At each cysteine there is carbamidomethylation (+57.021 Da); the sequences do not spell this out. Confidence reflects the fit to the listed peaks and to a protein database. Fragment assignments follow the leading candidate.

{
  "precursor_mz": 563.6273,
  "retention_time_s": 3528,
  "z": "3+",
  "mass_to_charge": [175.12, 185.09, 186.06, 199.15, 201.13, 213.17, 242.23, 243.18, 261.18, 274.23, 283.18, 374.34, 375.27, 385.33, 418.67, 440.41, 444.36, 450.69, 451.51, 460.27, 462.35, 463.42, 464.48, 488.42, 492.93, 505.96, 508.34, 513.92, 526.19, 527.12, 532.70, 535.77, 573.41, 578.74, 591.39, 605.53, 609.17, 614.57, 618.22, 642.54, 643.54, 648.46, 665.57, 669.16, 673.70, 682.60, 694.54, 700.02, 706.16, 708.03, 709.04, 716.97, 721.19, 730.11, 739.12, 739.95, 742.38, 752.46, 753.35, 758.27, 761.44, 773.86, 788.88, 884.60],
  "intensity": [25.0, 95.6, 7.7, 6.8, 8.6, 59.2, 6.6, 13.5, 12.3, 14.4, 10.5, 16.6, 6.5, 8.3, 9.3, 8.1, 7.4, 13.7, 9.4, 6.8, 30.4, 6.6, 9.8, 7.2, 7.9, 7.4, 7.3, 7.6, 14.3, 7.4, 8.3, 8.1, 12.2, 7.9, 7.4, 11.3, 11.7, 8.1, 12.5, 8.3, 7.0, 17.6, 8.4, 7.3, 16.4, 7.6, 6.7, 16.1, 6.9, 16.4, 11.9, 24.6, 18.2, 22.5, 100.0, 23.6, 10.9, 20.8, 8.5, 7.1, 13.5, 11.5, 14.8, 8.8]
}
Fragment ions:
  175.12 y1
  274.23 y2
  462.35 y4
  591.39 y5
  648.46 y6
  761.44 y7
  513.92 y9(2+)
  682.60 y12(2+)
  739.12 y13(2+)
  788.88 y14(2+)
  213.17 b2
  614.57 b11(2+)
  444.36 y4-H2O
  185.09 a2
  463.42 y4 iso1
Best hit: LVLEVAQHLGESTVR with a calcium ion in place of two protons (+37.947 Da); the site is not settled (0.90)
Measured neutral mass: 1687.860 Da

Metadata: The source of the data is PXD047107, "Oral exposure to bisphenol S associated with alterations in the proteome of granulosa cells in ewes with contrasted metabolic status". Biological source: Ovis aries. The sample: strain: Ile-de-France; material: granulosa cells from preovulatory follicles; fraction: gel band 3. For digestion, trypsin was used. The instrument used was LTQ Orbitrap Velos. Expect fragment mass errors of up to 0.5 m/z.